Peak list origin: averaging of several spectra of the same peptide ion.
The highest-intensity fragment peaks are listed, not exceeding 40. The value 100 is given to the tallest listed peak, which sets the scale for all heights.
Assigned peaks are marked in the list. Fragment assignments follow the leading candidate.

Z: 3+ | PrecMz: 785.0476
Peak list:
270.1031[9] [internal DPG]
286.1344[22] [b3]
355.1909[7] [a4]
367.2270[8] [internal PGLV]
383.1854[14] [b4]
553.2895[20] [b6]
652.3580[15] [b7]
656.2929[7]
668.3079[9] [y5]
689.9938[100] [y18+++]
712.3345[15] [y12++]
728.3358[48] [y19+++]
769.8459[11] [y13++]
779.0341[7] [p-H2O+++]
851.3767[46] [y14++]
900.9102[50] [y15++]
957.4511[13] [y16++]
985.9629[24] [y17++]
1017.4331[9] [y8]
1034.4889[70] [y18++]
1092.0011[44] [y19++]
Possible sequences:
- AVDPGLVYDLGVHDYAGYIC[Carbamidomethyl]R (prob. 99%)
Modified residues: carbamidomethylation on C20 | Formula: C106H157N27O32S | Theoretical neutral mass: 2352.1209 Da | Explained intensity: 99% | Bond coverage: 10 of 20 | Residues whose order the peaks leave open: A1-V2, L10-H13, D14-A16, G17-R21

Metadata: Species: Zea mays. Peptides were fragmented with CID.